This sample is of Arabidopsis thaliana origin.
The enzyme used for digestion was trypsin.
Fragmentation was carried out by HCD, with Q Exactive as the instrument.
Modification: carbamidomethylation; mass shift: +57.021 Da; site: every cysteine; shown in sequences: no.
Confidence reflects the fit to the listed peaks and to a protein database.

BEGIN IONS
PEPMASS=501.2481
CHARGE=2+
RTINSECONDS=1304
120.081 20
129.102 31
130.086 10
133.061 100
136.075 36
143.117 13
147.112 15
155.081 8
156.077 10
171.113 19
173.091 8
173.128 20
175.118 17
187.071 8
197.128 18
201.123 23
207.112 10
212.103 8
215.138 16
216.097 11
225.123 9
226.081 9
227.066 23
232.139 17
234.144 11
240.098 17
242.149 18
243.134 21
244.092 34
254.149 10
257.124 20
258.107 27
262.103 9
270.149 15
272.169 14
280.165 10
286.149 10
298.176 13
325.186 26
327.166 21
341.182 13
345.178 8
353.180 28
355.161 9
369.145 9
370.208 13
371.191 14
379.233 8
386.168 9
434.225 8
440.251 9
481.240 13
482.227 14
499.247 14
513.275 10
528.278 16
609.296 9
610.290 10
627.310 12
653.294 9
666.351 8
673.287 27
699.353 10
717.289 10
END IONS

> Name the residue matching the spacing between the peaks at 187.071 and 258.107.
The peaks are 71.036 apart, matching alanine (A) with residue mass 71.037.

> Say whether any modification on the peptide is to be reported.
Nope.

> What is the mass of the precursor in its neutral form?
Result 1000.482 Da; calc: (m/z − 1.00728) × 2.

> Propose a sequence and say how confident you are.
EGAIQQLEN
Posterior probability: 99%
Other possibilities: none close

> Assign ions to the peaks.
{"y1": 133.061, "b2": 187.071, "b3-H2O": 240.098, "int. GAI": 242.149, "y2-H2O": 244.092, "b3": 258.107, "y2": 262.103, "b4-H2O": 353.180, "int. IQQ": 370.208, "b4": 371.191, "b5-H2O": 481.240, "b5-NH3": 482.227, "b5": 499.247, "b6-H2O": 609.296, "b6-NH3": 610.290, "b6": 627.310}